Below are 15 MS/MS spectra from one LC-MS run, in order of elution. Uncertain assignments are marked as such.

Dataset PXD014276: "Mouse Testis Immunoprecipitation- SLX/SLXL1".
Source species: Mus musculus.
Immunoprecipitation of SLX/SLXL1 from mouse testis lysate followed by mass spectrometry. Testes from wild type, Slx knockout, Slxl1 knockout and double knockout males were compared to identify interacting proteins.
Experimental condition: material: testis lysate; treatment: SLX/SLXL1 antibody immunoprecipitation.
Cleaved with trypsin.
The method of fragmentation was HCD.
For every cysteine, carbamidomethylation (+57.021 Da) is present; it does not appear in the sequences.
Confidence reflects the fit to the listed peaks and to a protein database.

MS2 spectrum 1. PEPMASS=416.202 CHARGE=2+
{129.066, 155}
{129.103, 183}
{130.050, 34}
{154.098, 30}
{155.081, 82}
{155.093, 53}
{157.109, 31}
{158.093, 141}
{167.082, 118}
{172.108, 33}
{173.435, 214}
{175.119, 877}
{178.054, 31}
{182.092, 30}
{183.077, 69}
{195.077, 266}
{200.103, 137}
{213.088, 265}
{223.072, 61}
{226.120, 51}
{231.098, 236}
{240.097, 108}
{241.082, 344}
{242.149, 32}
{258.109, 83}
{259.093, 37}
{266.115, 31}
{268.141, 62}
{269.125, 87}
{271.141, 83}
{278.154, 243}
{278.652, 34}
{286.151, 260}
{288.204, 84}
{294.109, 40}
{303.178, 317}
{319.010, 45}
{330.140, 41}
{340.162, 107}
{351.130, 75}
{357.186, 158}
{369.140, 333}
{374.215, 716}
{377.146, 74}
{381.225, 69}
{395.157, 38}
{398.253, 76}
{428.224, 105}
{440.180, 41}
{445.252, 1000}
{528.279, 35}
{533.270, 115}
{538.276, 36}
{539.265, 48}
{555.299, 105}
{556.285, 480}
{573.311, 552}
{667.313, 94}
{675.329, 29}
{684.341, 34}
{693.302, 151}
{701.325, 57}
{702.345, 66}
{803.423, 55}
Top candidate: EEQAAQR, 99%
Fragment assignments: 175.119 (y1); 303.178 (y2); 374.215 (y3); 445.252 (y4); 573.311 (y5); 259.093 (b2); 157.109 (y1-18); 158.093 (y1-17); 286.151 (y2-17); 357.186 (y3-17); 428.224 (y4-17); 556.285 (y5-17); 684.341 (y6-18); 241.082 (b2-18); 369.140 (b3-18); 440.180 (b4-18); 231.098 (a2); 172.108 (internal QA-28); 200.103 (internal QA); 240.097 (internal EQ-18); 258.109 (internal EQ); 271.141 (internal QAA)

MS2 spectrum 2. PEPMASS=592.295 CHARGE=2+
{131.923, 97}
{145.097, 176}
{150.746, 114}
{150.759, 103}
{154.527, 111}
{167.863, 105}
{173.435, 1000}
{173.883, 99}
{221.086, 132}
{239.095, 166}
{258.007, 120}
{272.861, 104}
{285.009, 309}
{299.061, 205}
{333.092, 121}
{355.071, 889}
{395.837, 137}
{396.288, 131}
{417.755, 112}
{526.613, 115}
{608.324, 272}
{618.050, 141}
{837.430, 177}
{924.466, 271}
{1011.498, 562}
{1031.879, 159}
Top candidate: ATSSTQTASTTK, 90%
Fragment assignments: 608.324 (y6); 837.430 (y8); 924.466 (y9); 1011.498 (y10); 145.097 (a2)

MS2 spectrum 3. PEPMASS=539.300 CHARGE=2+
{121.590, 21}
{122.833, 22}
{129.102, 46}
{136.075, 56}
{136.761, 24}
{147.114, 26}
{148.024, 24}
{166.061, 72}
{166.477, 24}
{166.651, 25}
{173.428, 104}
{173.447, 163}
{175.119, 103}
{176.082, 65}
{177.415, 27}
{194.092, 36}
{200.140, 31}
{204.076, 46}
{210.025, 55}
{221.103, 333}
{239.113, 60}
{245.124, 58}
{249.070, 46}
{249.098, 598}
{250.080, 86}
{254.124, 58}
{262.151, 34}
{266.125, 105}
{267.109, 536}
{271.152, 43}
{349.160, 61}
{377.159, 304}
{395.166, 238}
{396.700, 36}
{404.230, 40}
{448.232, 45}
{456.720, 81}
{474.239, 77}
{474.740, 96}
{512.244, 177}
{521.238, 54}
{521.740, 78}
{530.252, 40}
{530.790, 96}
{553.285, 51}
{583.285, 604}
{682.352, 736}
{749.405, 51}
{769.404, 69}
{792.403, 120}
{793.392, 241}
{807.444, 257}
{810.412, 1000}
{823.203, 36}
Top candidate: NRPGQPVGPR, 90%
Fragment assignments: 175.119 (y1); 807.444 (y8); 404.230 (y8^2+); 271.152 (b2); 553.285 (b5); 749.405 (b7); 254.124 (b2-17); 530.790 (precursor-17^2+)
Probably co-isolated: EHQVASYSR (2+, m/z 538.76): 262.151 (y2); 267.109 (b2); 395.166 (b3); 512.244 (y4); 583.285 (y5); 682.352 (y6); 810.412 (y7)

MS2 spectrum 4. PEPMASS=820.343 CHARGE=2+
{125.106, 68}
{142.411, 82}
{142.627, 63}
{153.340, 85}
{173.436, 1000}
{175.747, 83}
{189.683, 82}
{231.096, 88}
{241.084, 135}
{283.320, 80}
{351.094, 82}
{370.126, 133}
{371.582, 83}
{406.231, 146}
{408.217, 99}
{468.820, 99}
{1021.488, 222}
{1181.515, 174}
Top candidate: EEEACGGDADSLSTAK, 60%; or anything else, 40%
Fragment assignments: 406.231 (y4); 1021.488 (y11); 1181.515 (y12); 241.084 (b2-18); 370.126 (b3-18); 231.096 (a2)

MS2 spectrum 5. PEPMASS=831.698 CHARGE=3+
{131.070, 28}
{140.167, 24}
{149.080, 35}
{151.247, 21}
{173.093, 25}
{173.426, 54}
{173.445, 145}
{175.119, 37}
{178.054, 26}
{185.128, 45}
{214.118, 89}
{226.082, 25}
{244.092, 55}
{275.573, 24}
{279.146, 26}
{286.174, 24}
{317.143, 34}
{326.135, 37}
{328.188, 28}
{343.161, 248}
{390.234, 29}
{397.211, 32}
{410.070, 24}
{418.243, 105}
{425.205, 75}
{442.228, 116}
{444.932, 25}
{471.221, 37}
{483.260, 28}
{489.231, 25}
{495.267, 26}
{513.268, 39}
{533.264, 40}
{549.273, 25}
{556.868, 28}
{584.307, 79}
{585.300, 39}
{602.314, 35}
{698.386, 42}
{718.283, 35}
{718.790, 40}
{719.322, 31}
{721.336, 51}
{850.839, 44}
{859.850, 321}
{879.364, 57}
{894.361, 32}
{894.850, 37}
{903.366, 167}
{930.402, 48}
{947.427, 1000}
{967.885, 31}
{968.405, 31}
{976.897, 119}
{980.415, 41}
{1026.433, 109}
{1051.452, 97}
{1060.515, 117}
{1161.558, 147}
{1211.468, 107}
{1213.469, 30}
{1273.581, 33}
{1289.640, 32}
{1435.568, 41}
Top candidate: VNEVVFSPGESHCATCGEDGSVR, 99%
Fragment assignments: 175.119 (y1); 418.243 (y4); 533.264 (y5); 719.322 (y7); 879.364 (y8); 980.415 (y9); 1051.452 (y10); 1211.468 (y11); 1435.568 (y13); 718.283 (y13^2+); 859.850 (y16^2+); 903.366 (y17^2+); 976.897 (y18^2+); 1026.433 (y19^2+); 214.118 (b2); 343.161 (b3); 442.228 (b4); 850.839 (y16-18^2+); 894.361 (y17-18^2+); 894.850 (y17-17^2+); 967.885 (y18-18^2+); 326.135 (b3-17); 425.205 (b4-17); 173.093 (internal AT); 226.082 (internal NE-18); 244.092 (internal NE); 328.188 (internal EVV); 718.790 (y13^2+ isotope)

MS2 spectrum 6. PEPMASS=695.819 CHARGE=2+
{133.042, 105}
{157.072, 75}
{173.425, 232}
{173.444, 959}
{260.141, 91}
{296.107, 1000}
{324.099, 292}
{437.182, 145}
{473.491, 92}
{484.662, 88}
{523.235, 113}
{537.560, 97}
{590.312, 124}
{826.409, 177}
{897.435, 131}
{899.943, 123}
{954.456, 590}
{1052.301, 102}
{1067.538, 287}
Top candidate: CYLGATSAYDAAK, 90%
Fragment assignments: 826.409 (y8); 897.435 (y9); 954.456 (y10); 1067.538 (y11); 324.099 (b2); 437.182 (b3); 133.042 (a1); 296.107 (a2)

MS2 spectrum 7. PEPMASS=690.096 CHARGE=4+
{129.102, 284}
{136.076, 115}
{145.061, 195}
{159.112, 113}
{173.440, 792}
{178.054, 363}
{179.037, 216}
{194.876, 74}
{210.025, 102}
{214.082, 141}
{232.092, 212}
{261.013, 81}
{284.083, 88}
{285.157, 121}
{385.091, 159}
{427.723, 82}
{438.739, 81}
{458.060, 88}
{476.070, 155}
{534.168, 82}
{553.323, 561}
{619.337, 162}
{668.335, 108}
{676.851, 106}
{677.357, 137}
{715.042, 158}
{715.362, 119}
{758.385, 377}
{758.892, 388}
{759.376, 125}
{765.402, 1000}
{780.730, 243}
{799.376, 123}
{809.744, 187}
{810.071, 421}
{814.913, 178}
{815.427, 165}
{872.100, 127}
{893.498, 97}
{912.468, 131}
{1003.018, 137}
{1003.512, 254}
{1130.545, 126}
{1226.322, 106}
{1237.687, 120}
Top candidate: SGSVSPTHYNVIYDSSGLKPDHIQR, 99%
Fragment assignments: 553.323 (y4); 668.335 (y5); 765.402 (y6); 893.498 (y7); 1237.687 (y11); 619.337 (y11^2+); 676.851 (y12^2+); 758.385 (y13^2+); 814.913 (y14^2+); 1003.018 (y17^2+); 780.730 (y20^3+); 809.744 (y21^3+); 145.061 (b2); 232.092 (b3); 438.739 (y7-17^2+); 912.468 (y16-18^2+); 214.082 (b3-18); 136.076 (immonium Y); 677.357 (y12^2+ isotope); 758.892 (y13^2+ isotope); 1003.512 (y17^2+ isotope)

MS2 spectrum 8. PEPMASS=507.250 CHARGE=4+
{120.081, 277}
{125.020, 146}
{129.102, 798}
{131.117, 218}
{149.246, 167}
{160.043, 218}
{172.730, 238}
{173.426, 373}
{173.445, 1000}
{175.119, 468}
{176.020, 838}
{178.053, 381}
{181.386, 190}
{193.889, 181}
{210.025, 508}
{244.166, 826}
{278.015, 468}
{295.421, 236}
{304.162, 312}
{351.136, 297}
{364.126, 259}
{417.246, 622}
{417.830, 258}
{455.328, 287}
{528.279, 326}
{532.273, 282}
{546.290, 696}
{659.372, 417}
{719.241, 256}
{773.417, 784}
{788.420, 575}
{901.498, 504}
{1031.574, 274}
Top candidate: QDHEQETEKLELEIER, 90%
Fragment assignments: 175.119 (y1); 304.162 (y2); 417.246 (y3); 546.290 (y4); 659.372 (y5); 788.420 (y6); 901.498 (y7); 528.279 (y4-18); 364.126 (b3-17)

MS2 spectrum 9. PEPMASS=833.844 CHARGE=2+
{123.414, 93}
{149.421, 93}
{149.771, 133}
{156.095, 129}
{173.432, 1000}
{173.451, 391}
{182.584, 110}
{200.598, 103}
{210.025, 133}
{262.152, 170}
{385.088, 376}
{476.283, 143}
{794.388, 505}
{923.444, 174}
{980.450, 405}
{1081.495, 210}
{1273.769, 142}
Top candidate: [-17.0265]-QDMNNTGESCATISR, 90%
Fragment assignments: 262.152 (y2); 476.283 (y4); 794.388 (y7); 980.450 (y9); 1081.495 (y10)

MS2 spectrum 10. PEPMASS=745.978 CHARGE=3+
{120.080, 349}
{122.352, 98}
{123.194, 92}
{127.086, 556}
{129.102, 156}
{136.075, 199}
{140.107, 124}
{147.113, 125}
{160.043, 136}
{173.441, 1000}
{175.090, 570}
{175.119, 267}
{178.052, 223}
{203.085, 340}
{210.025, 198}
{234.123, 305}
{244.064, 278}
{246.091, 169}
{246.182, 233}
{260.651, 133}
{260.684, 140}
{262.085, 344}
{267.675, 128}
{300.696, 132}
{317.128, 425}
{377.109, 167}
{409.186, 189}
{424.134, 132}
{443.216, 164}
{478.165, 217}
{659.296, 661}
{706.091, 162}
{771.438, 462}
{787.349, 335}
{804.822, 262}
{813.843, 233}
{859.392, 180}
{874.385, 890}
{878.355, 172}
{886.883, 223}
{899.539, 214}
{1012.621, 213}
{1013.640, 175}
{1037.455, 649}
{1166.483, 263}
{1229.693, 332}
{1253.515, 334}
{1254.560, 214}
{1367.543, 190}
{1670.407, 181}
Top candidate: AMNFFGNSNSEYSQSEMHR, 99%
Fragment assignments: 175.119 (y1); 443.216 (y3); 659.296 (y5); 787.349 (y6); 874.385 (y7); 1037.455 (y8); 1166.483 (y9); 1253.515 (y10); 1367.543 (y11); 886.883 (y15^2+); 203.085 (b2); 317.128 (b3); 804.822 (y14-17^2+); 878.355 (y15-17^2+); 175.090 (a2); 246.091 (internal MN); 409.186 (internal NFF); 120.080 (immonium F); 136.075 (immonium Y)

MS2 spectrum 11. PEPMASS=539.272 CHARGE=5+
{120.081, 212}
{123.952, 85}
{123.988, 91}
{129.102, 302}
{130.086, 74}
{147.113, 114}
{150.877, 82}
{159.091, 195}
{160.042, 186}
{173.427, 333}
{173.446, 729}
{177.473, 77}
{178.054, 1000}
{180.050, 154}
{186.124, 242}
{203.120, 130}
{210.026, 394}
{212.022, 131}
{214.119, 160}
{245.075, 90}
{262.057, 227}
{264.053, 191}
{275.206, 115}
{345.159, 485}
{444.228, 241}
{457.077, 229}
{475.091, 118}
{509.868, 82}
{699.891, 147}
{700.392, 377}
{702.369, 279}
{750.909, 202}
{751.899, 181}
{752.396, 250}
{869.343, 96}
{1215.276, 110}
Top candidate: NVMVLQDENFVSKEEFHEIEKK, 90%
Fragment assignments: 147.113 (y1); 275.206 (y2); 702.369 (y11^2+); 751.899 (y12^2+); 214.119 (b2); 345.159 (b3); 444.228 (b4); 129.102 (y1-18); 130.086 (y1-17); 186.124 (a2); 120.081 (immonium F); 752.396 (y12^2+ isotope)

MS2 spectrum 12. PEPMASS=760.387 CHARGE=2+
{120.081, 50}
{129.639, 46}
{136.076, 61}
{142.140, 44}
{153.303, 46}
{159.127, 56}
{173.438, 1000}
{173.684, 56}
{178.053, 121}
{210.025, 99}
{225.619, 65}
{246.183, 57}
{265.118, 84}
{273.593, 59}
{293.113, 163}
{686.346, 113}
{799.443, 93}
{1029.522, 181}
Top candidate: YEVVTELGPEEVR, 90%
Fragment assignments: 686.346 (y6); 799.443 (y7); 1029.522 (y9); 293.113 (b2); 265.118 (a2); 136.076 (immonium Y)

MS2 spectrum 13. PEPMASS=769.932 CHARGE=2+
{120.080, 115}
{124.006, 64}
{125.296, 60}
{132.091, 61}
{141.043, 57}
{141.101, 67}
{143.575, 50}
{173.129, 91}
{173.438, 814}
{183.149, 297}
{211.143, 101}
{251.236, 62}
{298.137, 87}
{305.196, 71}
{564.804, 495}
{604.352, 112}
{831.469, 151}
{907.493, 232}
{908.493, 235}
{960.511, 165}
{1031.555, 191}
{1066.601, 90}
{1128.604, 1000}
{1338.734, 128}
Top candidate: TVPIPAENLQISTR, 90%
Fragment assignments: 831.469 (y7); 960.511 (y8); 1031.555 (y9); 1128.604 (y10); 564.804 (y10^2+); 1338.734 (y12); 173.129 (a2); 183.149 (internal PI-28); 211.143 (internal PI)

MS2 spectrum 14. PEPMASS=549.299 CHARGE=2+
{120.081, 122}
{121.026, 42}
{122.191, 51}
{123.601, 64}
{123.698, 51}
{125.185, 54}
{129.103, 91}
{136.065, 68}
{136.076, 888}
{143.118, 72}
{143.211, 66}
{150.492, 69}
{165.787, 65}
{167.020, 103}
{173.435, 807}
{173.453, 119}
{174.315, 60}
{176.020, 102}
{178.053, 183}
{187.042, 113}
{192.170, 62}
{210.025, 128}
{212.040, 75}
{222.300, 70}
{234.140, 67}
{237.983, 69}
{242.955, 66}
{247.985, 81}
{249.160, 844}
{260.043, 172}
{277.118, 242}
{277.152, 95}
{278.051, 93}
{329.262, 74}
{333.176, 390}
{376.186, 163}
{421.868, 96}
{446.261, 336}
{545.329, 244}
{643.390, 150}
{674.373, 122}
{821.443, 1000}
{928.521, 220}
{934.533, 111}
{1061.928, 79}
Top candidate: YIFEVLGEK, 99%
Fragment assignments: 333.176 (y3); 446.261 (y4); 545.329 (y5); 674.373 (y6); 821.443 (y7); 934.533 (y8); 277.152 (b2); 129.103 (y1-18); 249.160 (a2); 277.118 (internal FE); 376.186 (internal FEV); 120.081 (immonium F); 136.076 (immonium Y)

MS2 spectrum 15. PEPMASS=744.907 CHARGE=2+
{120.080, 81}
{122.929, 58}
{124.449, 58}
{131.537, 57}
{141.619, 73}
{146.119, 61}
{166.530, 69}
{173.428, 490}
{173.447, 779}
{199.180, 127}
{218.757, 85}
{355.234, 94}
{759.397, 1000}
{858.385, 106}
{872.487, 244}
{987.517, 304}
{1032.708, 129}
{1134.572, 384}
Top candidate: LLQFDLPGTSLER, 90%
Fragment assignments: 759.397 (y7); 872.487 (y8); 987.517 (y9); 1134.572 (y10); 355.234 (b3); 199.180 (a2); 120.080 (immonium F)